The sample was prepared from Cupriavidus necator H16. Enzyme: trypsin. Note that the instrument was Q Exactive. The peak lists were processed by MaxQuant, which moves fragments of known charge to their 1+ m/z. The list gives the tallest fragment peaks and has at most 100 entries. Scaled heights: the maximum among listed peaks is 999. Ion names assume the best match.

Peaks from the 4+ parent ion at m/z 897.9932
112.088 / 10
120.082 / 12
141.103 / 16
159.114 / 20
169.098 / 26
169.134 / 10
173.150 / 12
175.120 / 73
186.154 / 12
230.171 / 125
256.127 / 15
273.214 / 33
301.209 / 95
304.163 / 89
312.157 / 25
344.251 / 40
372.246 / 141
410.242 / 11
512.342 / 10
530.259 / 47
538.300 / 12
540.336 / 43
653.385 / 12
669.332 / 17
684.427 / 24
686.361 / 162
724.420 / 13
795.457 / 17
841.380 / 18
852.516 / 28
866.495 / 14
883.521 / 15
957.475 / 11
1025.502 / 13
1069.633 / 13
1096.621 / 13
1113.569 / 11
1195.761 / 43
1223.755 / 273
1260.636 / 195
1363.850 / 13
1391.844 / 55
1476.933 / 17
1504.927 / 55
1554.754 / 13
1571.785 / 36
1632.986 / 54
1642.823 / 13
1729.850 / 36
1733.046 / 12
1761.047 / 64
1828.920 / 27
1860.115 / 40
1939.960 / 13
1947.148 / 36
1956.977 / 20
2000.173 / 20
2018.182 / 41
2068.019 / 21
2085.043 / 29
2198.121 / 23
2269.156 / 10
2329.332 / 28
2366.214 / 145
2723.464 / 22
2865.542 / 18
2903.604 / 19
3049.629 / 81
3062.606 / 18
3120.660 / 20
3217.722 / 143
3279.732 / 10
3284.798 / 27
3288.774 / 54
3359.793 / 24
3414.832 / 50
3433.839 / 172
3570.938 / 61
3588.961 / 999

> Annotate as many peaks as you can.
175.12 [y1], 304.16 [y2], 530.26 [y4], 686.36 [y5], 1113.57 [y10], 1260.64 [y11], 1571.79 [y14], 1642.82 [y15], 1729.85 [y16], 1828.92 [y17], 1956.98 [y18], 2085.04 [y19], 2198.12 [y20], 2269.16 [y21], 2366.21 [y22], 2723.46 [y23], 2865.54 [y25], 3049.63 [y27], 3120.66 [y28], 3217.72 [y29], 3288.77 [y30], 301.21 [b1], 372.25 [b2], 540.34 [b4], 653.39 [b5], 724.42 [b6], 795.46 [b7], 866.50 [b8], 1223.76 [b9], 1391.84 [b11], 1504.93 [b12], 1632.99 [b13], 1761.05 [b14], 1860.12 [b15], 1947.15 [b16], 2018.18 [b17], 2329.33 [b20], 2903.60 [b26], 3414.83 [b30], 669.33 [y5-17], 841.38 [y7-17], 1025.50 [y9-17], 1554.75 [y14-17], 1939.96 [y18-17], 2068.02 [y19-17], 2000.17 [b17-18], 273.21 [a1], 344.25 [a2], 512.34 [a4], 1195.76 [a9], 1363.85 [a11], 1476.93 [a12], 1733.05 [a14], 3588.96 [p], 141.10 [int AP-28], 169.10 [int AP], 256.13 [int AP[+15.9949]A], 312.16 [int PVD], 410.24 [int PALQ], 538.30 [int PALQQ], 684.43 [int P[+15.9949]AAAK[+229.1629]], 112.09 [Imm-R-17], 120.08 [Imm-F], 230.17 [intact tag]

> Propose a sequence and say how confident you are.
[+229.1629]-AAPAP[+15.9949]AAAK[+229.1629]PALQQVSAPVDFAALGDRPEER
Confidence in the match: fairly high, 90%
Other candidates: none in contention

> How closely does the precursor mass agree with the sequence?
The error is -0.8 ppm, given a calculated m/z of 897.9939.

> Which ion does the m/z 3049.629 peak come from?
m/z 3049.629: y27, the last 27 residues (PAAAKPALQQVSAPVDFAALGDRPEER), charge 1+.